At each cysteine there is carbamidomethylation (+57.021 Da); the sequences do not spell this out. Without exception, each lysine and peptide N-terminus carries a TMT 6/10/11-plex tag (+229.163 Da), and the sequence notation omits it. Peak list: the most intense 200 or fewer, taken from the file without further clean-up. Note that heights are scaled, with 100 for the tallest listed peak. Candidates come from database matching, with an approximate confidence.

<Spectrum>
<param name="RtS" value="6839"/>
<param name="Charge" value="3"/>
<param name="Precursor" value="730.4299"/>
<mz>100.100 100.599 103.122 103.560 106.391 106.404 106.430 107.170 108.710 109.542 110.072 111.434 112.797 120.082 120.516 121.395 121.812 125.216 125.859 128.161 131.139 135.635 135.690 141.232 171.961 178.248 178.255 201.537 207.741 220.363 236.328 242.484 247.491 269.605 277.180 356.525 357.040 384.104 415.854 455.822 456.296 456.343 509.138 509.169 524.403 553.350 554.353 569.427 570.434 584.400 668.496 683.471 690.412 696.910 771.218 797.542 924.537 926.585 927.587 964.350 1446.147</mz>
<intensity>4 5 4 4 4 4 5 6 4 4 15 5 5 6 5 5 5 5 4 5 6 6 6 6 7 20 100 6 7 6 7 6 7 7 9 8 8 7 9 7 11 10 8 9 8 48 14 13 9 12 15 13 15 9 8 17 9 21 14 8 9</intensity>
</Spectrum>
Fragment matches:
- y4+, 456.296
- y5+ +P, 553.350
- y5++, 277.180
- y6+ +H, 690.412
- b2+ +IL, 456.343
- b3+ +L, 569.427
- b4+ +V, 668.496
- b5+ +E, 797.542
- b6+ +E, 926.585
- immonium H, 110.072
- immonium F, 120.082
- reporter, 131.139
- y5+ isotope, 554.353
- b3+ isotope, 570.434
- b6+ isotope, 927.587
Best candidate: ILLVEEPESFLHPPAIR - 0.99
Calculated monoisotopic mass: 2188.2459 Da
Intensity explained: 35%
Cleavages seen: 8 of 16
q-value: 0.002
Protein's organism: Desulfitobacterium hafniense
Stretches of unproven order: I1-L2, P7-L11, P14-R17

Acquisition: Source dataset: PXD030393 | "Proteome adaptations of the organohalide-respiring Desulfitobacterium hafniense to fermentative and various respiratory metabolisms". Taxon: Desulfitobacterium hafniense DCB-2. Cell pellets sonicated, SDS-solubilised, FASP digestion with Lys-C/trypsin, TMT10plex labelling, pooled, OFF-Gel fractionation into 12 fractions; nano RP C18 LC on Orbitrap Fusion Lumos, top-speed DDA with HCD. Sample details: strain: DCB-2; material: cells; extract: OFF-Gel peptide fraction; fraction: 03. Proteins were proteolysed with trypsin. The peptide ions were fragmented by HCD; the mass spectrometer was Orbitrap Fusion Lumos.